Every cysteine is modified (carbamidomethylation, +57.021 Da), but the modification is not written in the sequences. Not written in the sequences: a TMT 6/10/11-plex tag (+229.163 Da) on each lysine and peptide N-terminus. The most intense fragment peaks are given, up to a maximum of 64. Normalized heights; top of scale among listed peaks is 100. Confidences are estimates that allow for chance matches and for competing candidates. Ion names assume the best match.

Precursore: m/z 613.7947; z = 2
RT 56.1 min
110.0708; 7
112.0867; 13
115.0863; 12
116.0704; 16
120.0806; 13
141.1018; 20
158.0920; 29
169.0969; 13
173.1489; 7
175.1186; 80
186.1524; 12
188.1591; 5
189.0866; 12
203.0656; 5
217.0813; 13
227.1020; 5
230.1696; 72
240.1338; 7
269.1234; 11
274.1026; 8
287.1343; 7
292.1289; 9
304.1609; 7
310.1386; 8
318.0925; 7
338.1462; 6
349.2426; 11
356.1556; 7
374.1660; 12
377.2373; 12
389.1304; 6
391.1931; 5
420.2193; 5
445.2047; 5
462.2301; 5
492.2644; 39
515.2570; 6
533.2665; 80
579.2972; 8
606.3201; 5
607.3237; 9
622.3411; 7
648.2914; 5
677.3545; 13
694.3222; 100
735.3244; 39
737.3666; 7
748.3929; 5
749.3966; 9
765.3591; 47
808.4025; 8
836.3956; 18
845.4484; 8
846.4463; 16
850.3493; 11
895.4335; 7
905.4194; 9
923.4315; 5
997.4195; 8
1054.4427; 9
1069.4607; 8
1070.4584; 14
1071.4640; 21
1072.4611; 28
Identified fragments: 175.1186 (y1 +R); 304.1609 (y2 +Q(deam)); 391.1931 (y3 +S); 462.2301 (y4 +A); 533.2665 (y5 +A); 648.2914 (y6 +D); 735.3244 (y7 +S); 850.3493 (y8 +D); 377.2373 (b1 +F); 492.2644 (b2 +D); 579.2972 (b3 +S); 694.3222 (b4 +D); 765.3591 (b5 +A); 836.3956 (b6 +A); 923.4315 (b7 +S); 158.0920 (y1-NH3); 287.1343 (y2-NH3); 374.1660 (y3-NH3); 445.2047 (y4-NH3); 515.2570 (y5-H2O); 905.4194 (b7-H2O); 349.2426 (a1); 737.3666 (a5); 808.4025 (a6); 895.4335 (a7); 189.0866 (internal SQ(deam)-CO); 203.0656 (internal DS); 217.0813 (internal SQ(deam)); 274.1026 (internal SDA); 318.0925 (internal DSD); 389.1304 (internal DSDA); 112.0867 (Imm-R-NH3); 120.0806 (Imm-F); 230.1696 (whole tag)
Peptide candidates:
  FDSDAASQ(deam)R, 0.99
Modifications: deamidation on Q8
Theoretical neutral mass: 1225.5778 Da
Intensity explained: 70%
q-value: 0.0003
Source protein: HLA class I histocompatibility antigen, A alpha chain (HLA-A, P04439)

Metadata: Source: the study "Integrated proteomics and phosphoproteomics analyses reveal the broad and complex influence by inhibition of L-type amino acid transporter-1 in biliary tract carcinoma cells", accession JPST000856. Species sampled: Homo sapiens. Recorded for this sample: strain: HuCCT1; material: biliary tract cancer cells; extract: whole proteome. The peptides result from digestion with trypsin. Instrument used: Q Exactive.